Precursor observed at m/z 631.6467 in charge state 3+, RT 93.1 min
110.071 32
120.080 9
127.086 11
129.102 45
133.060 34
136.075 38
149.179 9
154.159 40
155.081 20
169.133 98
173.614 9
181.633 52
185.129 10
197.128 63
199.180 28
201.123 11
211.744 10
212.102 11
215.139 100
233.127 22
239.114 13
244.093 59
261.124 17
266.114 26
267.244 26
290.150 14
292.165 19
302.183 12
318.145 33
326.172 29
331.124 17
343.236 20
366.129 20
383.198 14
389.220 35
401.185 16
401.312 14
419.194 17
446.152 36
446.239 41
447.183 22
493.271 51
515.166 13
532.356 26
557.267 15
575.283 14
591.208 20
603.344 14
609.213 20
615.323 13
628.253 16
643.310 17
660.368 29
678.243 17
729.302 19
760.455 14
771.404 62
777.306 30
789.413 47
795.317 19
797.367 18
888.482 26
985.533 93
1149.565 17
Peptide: DQSDYVSIPVEGPYKPV (confidence 99%)
PTMs: none
Chemical formula: C86H129N19O29
Calculated monoisotopic mass: 1891.9204 Da
Error: -1.1 ppm
Matched intensity: 52%
Cleavages seen: 12 of 16
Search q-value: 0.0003
Protein: Adenosylhomocysteinase 2 (SAHH2, Q9LK36)
Protein positions: 465-481
Protein's organism: Arabidopsis thaliana
Neutral mass: 1891.918 Da
Order not shown by the fragments: D1-Q2, V6-S7, P13-Y14, P16-V17
Interpreted peaks: 136.08 is Y immonium; 197.13 is y2-18; 215.14 is y2; 244.09 is b2; 318.15 is internal-GPY; 326.17 is internal-PVE; 331.12 is b3; 343.24 is y3; 366.13 is internal-SDY; 389.22 is internal-PYK; 446.15 is b4; 446.24 is internal-GPYK; 493.27 is y9^2+; 591.21 is b5-18; 603.34 is y5; 609.21 is b5; 643.31 is internal-PVEGPY; 660.37 is y6; 771.40 is y7-18; 777.31 is b7-18; 789.41 is y7; 795.32 is b7; 888.48 is y8; 985.53 is y9

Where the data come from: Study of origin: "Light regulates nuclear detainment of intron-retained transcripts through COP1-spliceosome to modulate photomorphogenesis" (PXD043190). Species of origin: Arabidopsis thaliana. Protease used: trypsin. Instrument = Orbitrap Fusion; fragmentation = HCD.